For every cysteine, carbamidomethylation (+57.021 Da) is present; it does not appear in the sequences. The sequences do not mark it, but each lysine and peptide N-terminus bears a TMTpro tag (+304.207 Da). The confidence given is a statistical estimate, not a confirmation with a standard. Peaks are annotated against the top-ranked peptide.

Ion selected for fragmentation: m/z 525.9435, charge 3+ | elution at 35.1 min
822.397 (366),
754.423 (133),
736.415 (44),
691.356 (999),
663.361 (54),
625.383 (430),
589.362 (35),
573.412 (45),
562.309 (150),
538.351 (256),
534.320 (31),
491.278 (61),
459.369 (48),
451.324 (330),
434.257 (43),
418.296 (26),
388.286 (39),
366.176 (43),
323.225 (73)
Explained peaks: 434.257 is b1, 451.324 is y1, 491.278 is b2, 534.320 is a3, 538.351 is y2, 562.309 is b3, 625.383 is y3, 663.361 is a4, 691.356 is b4, 736.415 is y4-H2O, 754.423 is y4, 822.397 is b5
Putative peptide: EGAEMESSK
Conf.: confident, 99%
Mods: only the fixed ones
Chemical formula: C53[13C]14H112N12[15N]4O24S
Monoisotopic mass: 1574.8107 Da
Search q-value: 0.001
Source protein: Nucleotide exchange factor SIL1 (SIL1, Q9H173)
Protein's organism: Homo sapiens
Neutral mass: 1574.809 Da
Residues the ladder does not order: none

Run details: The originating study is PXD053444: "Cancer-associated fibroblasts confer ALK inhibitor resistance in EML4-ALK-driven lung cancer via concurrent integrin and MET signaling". Source species: Homo sapiens. The proteins had been digested by trypsin. Mass spectrometer: Q Exactive.